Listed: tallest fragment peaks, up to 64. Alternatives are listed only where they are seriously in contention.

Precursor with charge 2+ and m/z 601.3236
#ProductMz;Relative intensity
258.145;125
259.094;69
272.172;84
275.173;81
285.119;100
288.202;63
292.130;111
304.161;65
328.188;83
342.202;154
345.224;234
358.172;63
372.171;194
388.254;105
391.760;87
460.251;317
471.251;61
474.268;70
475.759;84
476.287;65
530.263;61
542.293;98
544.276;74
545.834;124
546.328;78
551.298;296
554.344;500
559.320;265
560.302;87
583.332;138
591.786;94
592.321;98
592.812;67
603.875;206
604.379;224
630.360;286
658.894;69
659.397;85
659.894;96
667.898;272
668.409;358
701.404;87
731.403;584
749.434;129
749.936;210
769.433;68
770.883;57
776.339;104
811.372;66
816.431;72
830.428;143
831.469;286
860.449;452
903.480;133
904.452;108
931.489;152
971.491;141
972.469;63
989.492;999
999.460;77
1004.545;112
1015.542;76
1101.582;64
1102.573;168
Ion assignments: {"y(3)": 345.22, "y(4)": 460.25, "y(5)": 559.32, "y(6)": 630.36, "y(7)": 731.40, "y(8)": 860.45, "y(9)": 989.49, "y(10)": 1102.57, "b(3)": 342.20, "y(5)-NH3": 542.29, "y(9)-NH3": 972.47, "precursor-H2O++": 592.32, "precursor-NH3++": 592.81, "int VDL": 328.19}
Best candidate: VLEETAVDLGR, very high
Theoretical neutral mass: 1200.6350 Da
Precursor error: -2.0 ppm
Matched intensity: 38%
Bonds covered: 8 of 10
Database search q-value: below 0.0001
Neutral mass: 1200.633 Da
Order not fixed by the main ion series: L9-R11

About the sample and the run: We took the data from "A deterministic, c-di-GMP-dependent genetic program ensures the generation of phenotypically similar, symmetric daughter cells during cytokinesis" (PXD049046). Sample from Myxococcus xanthus. Experimental condition: material: cells; treatment: biotin 100 µM and cephalexin 35 µg/ml; time: 4 h; medium: 1% CTT liquid medium; extract: streptavidin enrichment of biotinylated proteins, on-bead tryptic digest. Digestion of the proteins employed trypsin. Tandem mass spectra were obtained on Orbitrap Exploris 480 by means of HCD fragmentation.